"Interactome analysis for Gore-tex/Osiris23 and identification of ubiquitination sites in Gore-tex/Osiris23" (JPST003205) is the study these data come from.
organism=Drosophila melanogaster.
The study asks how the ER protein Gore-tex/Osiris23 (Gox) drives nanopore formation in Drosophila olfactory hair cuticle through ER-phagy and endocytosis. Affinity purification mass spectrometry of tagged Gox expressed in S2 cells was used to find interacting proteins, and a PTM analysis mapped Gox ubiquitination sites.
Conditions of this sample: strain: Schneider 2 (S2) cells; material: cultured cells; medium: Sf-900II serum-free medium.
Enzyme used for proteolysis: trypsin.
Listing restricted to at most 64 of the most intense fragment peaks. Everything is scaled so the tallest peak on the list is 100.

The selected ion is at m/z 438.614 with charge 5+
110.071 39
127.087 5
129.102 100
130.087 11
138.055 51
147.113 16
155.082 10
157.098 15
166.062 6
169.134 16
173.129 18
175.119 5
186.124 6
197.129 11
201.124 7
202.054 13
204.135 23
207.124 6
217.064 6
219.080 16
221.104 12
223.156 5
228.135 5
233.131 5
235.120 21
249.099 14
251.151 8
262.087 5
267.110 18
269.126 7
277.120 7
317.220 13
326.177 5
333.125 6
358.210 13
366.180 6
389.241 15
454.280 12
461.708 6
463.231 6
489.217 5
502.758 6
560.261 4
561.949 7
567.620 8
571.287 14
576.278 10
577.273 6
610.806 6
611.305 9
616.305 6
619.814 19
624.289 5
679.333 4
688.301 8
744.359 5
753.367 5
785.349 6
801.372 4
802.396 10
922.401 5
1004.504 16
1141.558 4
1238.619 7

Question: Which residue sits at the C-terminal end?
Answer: That is lysine (K).

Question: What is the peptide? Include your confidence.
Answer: GVAM[Oxidation]NPVEHPHGGGNHQHIGK - 99%

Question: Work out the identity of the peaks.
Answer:
| m/z | ion |
|---|---|
| 110.071 | imm H |
| 129.102 | a2 |
| 130.087 | y1-NH3 |
| 147.113 | y1 |
| 157.098 | b2 |
| 169.134 | internal PV-CO |
| 186.124 | y2-H2O |
| 197.129 | internal PV |
| 204.135 | y2 |
| 207.124 | internal HP-CO |
| 219.080 | internal AM[Oxidation] |
| 223.156 | internal HI-CO |
| 228.135 | b3 |
| 235.120 | internal HP |
| 249.099 | internal EH-H2O |
| 251.151 | internal HI |
| 262.087 | internal M[Oxidation]N |
| 267.110 | internal EH |
| 317.220 | y3 |
| 333.125 | internal AM[Oxidation]N |
| 366.180 | internal VEH |
| 454.280 | y4 |
| 463.231 | internal PVEH |
| 489.217 | b5 |
| 502.758 | y10 2+ |
| 567.620 | y16 3+ |
| 571.287 | y11 2+ |
| 611.305 | y12-NH3 2+ |
| 619.814 | y12 2+ |
| 744.359 | y14-NH3 2+ |
| 802.396 | y15 2+ |
| 1004.504 | y10 |
| 1141.558 | y11 |
| 1238.619 | y12 |

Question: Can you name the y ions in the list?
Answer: y1, y2, y3, y4, y10, y11, y12, y15 and y16.

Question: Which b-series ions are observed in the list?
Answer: b2, b3 and b5.

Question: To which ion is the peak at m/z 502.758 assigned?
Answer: m/z 502.758 corresponds to y10 2+, i.e. the last 10 residues (GGGNHQHIGK), charge 2+.